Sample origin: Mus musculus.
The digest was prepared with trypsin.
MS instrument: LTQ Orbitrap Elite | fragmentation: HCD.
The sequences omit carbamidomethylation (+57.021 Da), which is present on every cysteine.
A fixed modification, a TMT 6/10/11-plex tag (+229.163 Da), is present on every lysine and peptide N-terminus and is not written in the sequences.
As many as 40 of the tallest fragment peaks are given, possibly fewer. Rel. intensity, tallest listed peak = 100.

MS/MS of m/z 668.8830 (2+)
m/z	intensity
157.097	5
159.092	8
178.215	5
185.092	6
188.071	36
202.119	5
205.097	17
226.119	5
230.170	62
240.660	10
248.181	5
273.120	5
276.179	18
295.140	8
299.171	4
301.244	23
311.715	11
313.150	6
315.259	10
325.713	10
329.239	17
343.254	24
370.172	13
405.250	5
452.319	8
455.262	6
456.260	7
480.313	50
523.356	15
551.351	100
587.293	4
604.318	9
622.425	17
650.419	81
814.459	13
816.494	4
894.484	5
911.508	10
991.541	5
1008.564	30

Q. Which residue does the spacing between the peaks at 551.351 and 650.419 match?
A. The observed gap, 99.068, agrees with the residue mass of valine (V), 99.068.

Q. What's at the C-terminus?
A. Tryptophan, i.e. W.

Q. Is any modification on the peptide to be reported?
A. No, none to report.

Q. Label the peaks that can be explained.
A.
mz,ion
157.097,int(PS-28)
159.092,imm W
185.092,int(PS)
205.097,y(1)
230.170,tag ion
273.120,int(SQG)
295.140,int(PSQ-18)
299.171,int(QGL)
313.150,int(PSQ)
315.259,a(1)
343.254,b(1)
370.172,int(PSQG)
452.319,a(2)
480.313,b(2)
523.356,a(3)
551.351,b(3)
622.425,a(4)
650.419,b(4)
816.494,b(6)-18

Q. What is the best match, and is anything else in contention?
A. {"LHAVPSQGLW": 0.99}